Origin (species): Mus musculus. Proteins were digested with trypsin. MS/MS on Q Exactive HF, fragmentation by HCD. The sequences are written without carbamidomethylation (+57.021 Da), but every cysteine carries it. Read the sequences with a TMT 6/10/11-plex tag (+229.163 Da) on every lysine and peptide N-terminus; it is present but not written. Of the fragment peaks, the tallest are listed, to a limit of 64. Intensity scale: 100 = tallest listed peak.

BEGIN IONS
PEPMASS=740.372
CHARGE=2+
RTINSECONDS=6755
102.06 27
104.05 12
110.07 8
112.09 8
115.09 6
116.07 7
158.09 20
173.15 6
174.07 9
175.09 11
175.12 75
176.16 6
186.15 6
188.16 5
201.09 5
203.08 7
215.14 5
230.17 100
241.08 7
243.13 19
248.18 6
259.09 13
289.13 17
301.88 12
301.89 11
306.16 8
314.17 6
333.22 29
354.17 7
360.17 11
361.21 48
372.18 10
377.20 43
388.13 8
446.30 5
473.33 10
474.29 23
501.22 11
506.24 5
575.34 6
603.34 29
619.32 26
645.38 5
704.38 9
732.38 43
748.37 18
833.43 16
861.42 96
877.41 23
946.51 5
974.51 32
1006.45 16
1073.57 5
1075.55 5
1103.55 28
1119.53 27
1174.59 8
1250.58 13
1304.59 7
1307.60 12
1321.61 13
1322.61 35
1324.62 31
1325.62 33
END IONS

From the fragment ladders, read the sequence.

The 2+ precursor at m/z 740.372 corresponds to a neutral mass of 1478.729 Da.

y ladder as read from the C-terminus, with water plus a proton (19.018) as the base:
y1 175.12: +156.10 = R
y2 306.16: +131.04 = M
y3 377.20: +71.04 = A
y4 506.24: +129.04 = E
y5 619.32: +113.08 = L/I
y6 748.37: +129.05 = E
y7 877.41: +129.04 = E
y8 1006.45: +129.04 = E
y9 1119.53: +113.08 = L/I
Last y ion to MH+: 360.21 = M with the terminal +229.16

b ladder, read from the N-terminal end, beginning with a proton (1.007):
b1 361.21: +360.20 = M with the terminal +229.16
b2 474.29: +113.08 = L/I
b3 603.34: +129.05 = E
b4 732.38: +129.04 = E
b5 861.42: +129.04 = E
b6 974.51: +113.09 = L/I
b7 1103.55: +129.04 = E
b8 1174.59: +71.04 = A
From the final b ion to the whole peptide (MH+ minus water): 287.14 = a gap (could be M + R, or T + W, in either order)

The matching sequence is MLEEELEAMR, which has a calculated mass of 1478.731 Da. Caveat: nothing in these steps tells L from I.

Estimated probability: 99%
Fragment ions:
cleaved tag	230.17
b5	861.42
y1	175.12
b1	361.21
b4	732.38
y3	377.20
b6	974.51
b3	603.34
a1	333.22
b7	1103.55
Imm-E	102.06
y9	1119.53
y5	619.32
y7	877.41
b2	474.29
y1-NH3	158.09
LE internal	243.13
y6	748.37
y2-NH3	289.13
a5	833.43
y8	1006.45
EE internal	259.09
Imm-M	104.05
LEEE internal	501.22
y3-NH3	360.17
AM-CO internal	175.09
LEE internal	372.18
a4	704.38
b8	1174.59
Imm-R-NH3	112.09
y2	306.16
EEE internal	388.13
EE-H2O internal	241.08
AM internal	203.08
LEE-H2O internal	354.17
a3	575.34
LEA internal	314.17
a6	946.51
y4	506.24
a7	1075.55
a2	446.30
EA internal	201.09
LE-CO internal	215.14